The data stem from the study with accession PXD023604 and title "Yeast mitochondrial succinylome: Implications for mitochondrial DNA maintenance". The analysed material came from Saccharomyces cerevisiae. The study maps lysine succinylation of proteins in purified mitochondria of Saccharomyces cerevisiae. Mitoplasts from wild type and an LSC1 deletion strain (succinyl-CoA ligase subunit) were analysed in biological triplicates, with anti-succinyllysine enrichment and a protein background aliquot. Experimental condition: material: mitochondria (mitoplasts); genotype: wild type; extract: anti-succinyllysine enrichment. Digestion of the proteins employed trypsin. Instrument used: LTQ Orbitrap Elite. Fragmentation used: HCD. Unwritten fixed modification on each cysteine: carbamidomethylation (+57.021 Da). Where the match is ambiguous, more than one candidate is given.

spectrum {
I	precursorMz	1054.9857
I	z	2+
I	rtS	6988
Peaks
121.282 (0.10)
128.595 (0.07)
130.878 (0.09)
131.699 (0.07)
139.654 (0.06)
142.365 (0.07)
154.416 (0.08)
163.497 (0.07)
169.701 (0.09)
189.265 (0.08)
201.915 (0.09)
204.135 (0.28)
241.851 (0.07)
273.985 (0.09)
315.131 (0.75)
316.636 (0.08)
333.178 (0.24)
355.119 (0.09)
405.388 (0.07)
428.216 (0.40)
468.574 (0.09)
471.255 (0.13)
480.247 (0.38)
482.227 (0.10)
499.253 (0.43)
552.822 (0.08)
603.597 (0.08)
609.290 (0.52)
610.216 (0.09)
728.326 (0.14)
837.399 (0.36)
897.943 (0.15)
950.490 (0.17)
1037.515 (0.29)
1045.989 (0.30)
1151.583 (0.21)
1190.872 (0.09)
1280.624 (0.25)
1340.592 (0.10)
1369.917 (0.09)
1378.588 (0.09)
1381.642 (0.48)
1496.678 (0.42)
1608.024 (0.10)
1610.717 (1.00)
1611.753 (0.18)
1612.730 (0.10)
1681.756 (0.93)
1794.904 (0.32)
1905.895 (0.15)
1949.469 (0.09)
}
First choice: ADQLANDTENSLK[+100.0160]EFEGK
Assignment confidence: favoured, 70%
Close rivals: ADQLANDTENSIK[+100.0160]EFEGK - outside chance, 25%
Ion assignments (top candidate): 204.135 y2 | 333.178 y3 | 480.247 y4 | 609.290 y5 | 837.399 y6 | 950.490 y7 | 1037.515 y8 | 1381.642 y11 | 1496.678 y12 | 1610.717 y13 | 1681.756 y14 | 315.131 b3 | 428.216 b4 | 499.253 b5 | 728.326 b7 | 1905.895 y16-17 | 482.227 b5-17 | 471.255 a5 | 1045.989 p-18^2